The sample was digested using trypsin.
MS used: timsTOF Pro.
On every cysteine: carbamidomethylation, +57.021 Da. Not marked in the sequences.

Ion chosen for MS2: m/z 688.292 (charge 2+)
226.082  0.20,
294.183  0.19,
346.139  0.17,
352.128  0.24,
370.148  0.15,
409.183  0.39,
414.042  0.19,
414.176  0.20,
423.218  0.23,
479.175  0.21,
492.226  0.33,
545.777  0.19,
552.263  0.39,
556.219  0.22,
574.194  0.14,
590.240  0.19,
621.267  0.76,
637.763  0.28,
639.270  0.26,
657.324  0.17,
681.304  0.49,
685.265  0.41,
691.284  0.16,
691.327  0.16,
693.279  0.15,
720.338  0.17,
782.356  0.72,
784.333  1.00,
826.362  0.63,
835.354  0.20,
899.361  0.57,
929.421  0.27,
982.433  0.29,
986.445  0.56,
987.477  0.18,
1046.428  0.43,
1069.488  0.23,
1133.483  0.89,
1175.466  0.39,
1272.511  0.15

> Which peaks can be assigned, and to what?
784.333 = y6, 621.267 = y5-CH4SO, 899.361 = y7, 1046.428 = y8, 685.265 = y5, 1175.466 = y9, 409.183 = y3, 492.226 = y4-CH4SO, 982.433 = y8-CH4SO, 556.219 = y4, 479.175 = int(SEFD), 835.354 = y7-CH4SO, 720.338 = y6-CH4SO, 691.327 = b6

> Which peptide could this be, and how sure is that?
LSEFDVEM[Oxidation]SM[Oxidation]R
Estimated confidence: confident
Could also be: none
Looks chimeric with: NEM[Oxidation]GFTEEEFK/2 at m/z 688.79, with 294.183 = y2, 552.263 = y4, 681.304 = y5, 782.356 = y6, 929.421 = y7, 986.445 = y8, 1133.483 = y9